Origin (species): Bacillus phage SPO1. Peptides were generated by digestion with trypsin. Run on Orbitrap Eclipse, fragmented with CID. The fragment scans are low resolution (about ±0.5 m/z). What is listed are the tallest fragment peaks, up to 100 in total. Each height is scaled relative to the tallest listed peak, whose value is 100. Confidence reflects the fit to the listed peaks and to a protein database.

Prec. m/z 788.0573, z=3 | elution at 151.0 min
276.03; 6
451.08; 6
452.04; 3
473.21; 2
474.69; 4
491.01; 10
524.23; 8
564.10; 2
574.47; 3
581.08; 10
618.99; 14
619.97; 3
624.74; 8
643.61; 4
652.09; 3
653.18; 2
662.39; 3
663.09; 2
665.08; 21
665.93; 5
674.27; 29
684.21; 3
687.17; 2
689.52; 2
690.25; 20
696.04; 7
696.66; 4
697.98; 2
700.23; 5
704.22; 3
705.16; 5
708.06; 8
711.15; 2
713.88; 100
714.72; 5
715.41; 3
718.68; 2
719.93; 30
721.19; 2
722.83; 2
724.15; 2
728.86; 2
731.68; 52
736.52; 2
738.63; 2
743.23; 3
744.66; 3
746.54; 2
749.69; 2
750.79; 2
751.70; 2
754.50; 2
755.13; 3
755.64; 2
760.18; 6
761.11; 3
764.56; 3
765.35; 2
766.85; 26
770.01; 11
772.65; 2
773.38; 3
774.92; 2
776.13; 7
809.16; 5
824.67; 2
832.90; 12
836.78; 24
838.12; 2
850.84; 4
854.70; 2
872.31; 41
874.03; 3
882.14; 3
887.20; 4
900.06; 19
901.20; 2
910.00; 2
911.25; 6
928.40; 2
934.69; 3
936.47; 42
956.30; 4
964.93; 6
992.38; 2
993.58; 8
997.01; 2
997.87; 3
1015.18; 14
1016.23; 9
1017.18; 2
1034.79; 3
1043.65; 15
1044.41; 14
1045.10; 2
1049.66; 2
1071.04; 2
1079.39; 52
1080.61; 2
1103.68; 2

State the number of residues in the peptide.
It contains 19 residues.

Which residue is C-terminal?
Tryptophan, i.e. W.

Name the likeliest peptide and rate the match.
1) (tmtpro)-EDHVYVNSVDPLAQGGTAW | 99%

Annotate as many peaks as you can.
[(276.03, "y2"), (491.01, "y5"), (618.99, "y6"), (690.25, "y7"), (900.06, "y9"), (1015.18, "y10"), (581.08, "b7 2+"), (674.27, "b9 2+"), (731.68, "b10 2+"), (836.78, "b12 2+"), (872.31, "b13 2+"), (936.47, "b14 2+"), (1043.65, "b17 2+"), (1079.39, "b18 2+"), (665.08, "b9-H2O 2+"), (619.97, "y6 M+1"), (901.20, "y9 M+1"), (1016.23, "y10 M+1")]

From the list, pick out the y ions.
y2, y5, y6, y7, y9 and y10.